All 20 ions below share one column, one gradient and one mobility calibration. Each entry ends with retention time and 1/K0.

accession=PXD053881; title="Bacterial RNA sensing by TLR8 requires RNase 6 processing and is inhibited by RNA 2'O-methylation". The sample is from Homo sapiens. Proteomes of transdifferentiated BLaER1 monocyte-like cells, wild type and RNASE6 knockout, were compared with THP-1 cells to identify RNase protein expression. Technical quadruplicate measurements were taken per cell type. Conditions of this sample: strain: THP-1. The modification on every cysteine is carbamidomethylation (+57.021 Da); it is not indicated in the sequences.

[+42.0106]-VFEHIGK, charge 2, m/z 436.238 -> 1/K0 0.782, RT 38.6 min
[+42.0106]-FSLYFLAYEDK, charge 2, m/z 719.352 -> 1/K0 0.996, RT 92.7 min
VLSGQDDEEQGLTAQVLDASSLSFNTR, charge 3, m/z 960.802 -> 1/K0 1.169, RT 83.7 min
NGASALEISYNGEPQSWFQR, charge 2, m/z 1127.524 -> 1/K0 1.219, RT 83.7 min
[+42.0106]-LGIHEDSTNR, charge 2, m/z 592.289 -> 1/K0 0.908, RT 17.2 min
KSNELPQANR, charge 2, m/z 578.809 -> 1/K0 0.892, RT 6.9 min
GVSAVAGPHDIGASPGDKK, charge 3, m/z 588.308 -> 1/K0 0.883, RT 16.6 min
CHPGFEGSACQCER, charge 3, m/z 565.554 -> 1/K0 0.768, RT 9.9 min
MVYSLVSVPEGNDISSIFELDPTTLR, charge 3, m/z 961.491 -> 1/K0 1.001, RT 92.9 min
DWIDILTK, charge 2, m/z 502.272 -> 1/K0 0.841, RT 83.5 min
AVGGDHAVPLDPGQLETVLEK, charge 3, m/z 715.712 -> 1/K0 0.878, RT 75.3 min
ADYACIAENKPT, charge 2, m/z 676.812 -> 1/K0 0.955, RT 28.1 min
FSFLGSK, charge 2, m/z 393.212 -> 1/K0 0.727, RT 45.5 min
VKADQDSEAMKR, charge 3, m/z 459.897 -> 1/K0 0.763, RT 2.8 min
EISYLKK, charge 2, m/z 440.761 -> 1/K0 0.786, RT 11.2 min
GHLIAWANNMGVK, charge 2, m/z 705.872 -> 1/K0 0.996, RT 49.3 min
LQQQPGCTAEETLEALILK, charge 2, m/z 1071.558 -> 1/K0 1.236, RT 88.1 min
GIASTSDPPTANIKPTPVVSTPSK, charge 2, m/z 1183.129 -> 1/K0 1.254, RT 44.4 min
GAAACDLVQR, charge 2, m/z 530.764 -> 1/K0 0.851, RT 17.8 min
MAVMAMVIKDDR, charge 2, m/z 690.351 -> 1/K0 1.032, RT 53.2 min